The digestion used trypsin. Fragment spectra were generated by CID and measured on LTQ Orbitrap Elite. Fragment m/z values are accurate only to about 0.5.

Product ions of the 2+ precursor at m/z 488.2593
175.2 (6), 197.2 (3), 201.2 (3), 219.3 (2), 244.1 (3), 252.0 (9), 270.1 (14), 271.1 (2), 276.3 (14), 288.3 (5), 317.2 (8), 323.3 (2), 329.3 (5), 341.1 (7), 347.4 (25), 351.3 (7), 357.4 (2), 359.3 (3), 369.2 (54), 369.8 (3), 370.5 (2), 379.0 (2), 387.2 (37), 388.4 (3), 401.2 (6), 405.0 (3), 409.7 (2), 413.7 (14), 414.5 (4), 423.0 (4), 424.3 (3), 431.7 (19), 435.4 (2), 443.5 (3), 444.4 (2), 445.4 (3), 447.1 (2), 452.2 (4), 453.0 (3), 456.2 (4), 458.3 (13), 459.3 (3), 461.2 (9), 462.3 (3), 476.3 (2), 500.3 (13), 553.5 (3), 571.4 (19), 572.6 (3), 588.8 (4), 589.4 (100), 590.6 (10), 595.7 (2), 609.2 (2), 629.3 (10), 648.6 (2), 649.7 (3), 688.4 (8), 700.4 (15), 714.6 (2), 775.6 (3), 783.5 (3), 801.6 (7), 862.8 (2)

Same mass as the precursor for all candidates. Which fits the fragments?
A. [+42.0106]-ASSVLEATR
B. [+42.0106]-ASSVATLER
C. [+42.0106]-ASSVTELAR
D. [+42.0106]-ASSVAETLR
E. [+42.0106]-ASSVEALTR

Best fit: A

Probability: 0.99
Explained peaks: 175.2 [y1+]; 201.2 [b2+]; 270.1 [b3-H2O+]; 276.3 [y2+]; 288.3 [b3+]; 329.3 [y3-H2O+]; 347.4 [y3+]; 369.2 [b4-H2O+]; 387.2 [b4+]; 431.7 [y8++]; 458.3 [y4-H2O+]; 476.3 [y4+]; 500.3 [b5+]; 571.4 [y5-H2O+]; 572.6 [y5-H2O+ 13C]; 589.4 [y5+]; 590.6 [y5+ 13C]; 629.3 [b6+]; 688.4 [y6+]; 700.4 [b7+]; 775.6 [y7+]; 783.5 [b8-H2O+]; 801.6 [b8+]